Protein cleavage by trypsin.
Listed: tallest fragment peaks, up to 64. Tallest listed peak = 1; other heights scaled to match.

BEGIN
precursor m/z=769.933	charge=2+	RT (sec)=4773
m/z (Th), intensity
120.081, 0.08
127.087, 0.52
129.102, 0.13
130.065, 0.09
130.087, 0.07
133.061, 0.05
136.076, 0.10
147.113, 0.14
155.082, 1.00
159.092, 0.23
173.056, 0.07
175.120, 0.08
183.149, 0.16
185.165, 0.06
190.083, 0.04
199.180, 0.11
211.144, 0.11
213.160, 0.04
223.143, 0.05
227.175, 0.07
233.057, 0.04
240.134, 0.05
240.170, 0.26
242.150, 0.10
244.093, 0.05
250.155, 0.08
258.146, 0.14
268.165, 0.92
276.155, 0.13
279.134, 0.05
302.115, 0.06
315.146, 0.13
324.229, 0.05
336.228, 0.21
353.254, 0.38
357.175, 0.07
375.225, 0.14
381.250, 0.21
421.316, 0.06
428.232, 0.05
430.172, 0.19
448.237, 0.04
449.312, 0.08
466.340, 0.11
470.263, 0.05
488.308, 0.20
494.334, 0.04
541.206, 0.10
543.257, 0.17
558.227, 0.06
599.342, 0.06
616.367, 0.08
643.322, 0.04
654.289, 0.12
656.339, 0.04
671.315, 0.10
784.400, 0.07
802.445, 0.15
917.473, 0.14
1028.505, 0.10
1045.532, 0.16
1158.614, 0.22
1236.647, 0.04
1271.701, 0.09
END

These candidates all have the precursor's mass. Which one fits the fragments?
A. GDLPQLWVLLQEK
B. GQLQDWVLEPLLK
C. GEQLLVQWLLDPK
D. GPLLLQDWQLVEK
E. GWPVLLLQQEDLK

D, GPLLLQDWQLVEK. b and y ions matched: 3 for A, 1 for B, 1 for C, 14 for D and 2 for E.

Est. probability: 99%
Peak assignments: b2 at 155.082, b3 at 268.165, a2 at 127.087, a4 at 353.254, a3 at 240.170, imm W at 159.092, y9 at 1158.614, b4 at 381.250, y4 at 488.308, int QDW at 430.172, int LQDW at 543.257, int PL-28 at 183.149, y8 at 1045.532, y6 at 802.445, y3 at 375.225, y7 at 917.473, y2-18 at 258.146, y1 at 147.113, y1-18 at 129.102, int WQ at 315.146, y2 at 276.155, a5 at 466.340, int LL-28 at 199.180, int PL at 211.144, y8-17 at 1028.505, int LQ at 242.150, y10 at 1271.701, y5 at 616.367, b3-18 at 250.155, y1-17 at 130.087, int LQD at 357.175, int LL at 227.175, int DW at 302.115, y5-17 at 599.342, int QDWQ at 558.227, int LV-28 at 185.165, int WQL at 428.232, int PLL at 324.229, int QD at 244.093, int LLQD at 470.263, b5 at 494.334, int LV at 213.160